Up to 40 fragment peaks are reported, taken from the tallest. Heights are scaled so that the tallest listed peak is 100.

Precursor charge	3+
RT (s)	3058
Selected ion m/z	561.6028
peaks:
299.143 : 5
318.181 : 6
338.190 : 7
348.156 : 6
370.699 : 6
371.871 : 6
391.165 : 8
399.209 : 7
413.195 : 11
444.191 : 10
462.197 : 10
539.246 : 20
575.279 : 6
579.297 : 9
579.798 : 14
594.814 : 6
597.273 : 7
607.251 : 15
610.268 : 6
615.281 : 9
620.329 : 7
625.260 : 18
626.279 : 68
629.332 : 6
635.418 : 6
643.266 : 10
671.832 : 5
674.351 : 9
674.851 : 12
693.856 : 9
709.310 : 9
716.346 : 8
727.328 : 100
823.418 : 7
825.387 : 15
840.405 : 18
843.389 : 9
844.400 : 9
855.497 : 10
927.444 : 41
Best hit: YAASSYLSLTSSDW[Trp->Kynurenin]K, probability 0.40
Labelled peaks: y6 at 727.328; y5 at 626.279; y8 at 927.444; y4 at 539.246; y7 at 840.405; b6-H2O at 625.260; b5-H2O at 462.197; y6-H2O at 709.310; b8 13C at 844.400; b8 at 843.389

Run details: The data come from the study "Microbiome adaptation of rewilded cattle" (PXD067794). Species of origin: Bos taurus. Recorded for this sample: material: feces; setting: rewilded free-ranging herd, forest and coastal foraging; extract: microbial cell protein, in-gel tryptic digest. Peptides were produced with trypsin as the protease. Acquisition instrument: timsTOF Pro.